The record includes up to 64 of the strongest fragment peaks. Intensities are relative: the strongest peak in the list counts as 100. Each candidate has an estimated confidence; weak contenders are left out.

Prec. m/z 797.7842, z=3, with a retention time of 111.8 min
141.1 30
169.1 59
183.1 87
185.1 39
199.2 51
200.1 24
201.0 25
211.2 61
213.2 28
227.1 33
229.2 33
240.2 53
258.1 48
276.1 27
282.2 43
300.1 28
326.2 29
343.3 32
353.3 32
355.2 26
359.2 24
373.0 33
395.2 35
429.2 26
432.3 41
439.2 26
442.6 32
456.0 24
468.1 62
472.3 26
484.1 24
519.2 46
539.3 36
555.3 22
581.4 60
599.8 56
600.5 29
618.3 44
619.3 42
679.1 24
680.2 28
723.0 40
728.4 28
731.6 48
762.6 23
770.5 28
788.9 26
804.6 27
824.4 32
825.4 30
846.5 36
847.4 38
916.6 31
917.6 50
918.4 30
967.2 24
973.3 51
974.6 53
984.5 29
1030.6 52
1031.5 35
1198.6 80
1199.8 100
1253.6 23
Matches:
#1 GSLLLEDVGVPLPALADLVSGVEK (0.99)
Formula: C108H183N25O35 | Calculated monoisotopic mass: 2390.3308 Da | Error: -0.0 ppm | Share of listed intensity explained: 24% | Backbone bonds with an ion: 11 of 23 | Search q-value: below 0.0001 | Protein's organism: Mycolicibacterium smegmatis | Measured neutral mass: 2390.331 Da
Interpreted peaks: 276.1 (y2), 432.3 (y4), 519.2 (y5), 618.3 (y6), 731.6 (y7), 846.5 (y8), 917.6 (y9), 1030.6 (y10), 1198.6 (y12), 599.8 (y12++), 258.1 (b3), 728.4 (b7), 1031.5 (y10 M+1)

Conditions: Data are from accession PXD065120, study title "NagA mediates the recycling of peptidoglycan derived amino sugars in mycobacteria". Organism of origin: Mycolicibacterium smegmatis. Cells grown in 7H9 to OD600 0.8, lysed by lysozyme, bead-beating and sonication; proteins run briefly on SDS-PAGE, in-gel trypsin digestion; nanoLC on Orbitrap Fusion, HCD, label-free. Sample conditions: material: whole cells; medium: Middlebrook 7H9; time: mid-exponential phase (OD600 0.8); genotype: nagA deletion mutant. Digestion was done with trypsin. Source instrument: Orbitrap Fusion. Fragment tolerance: 0.5 m/z.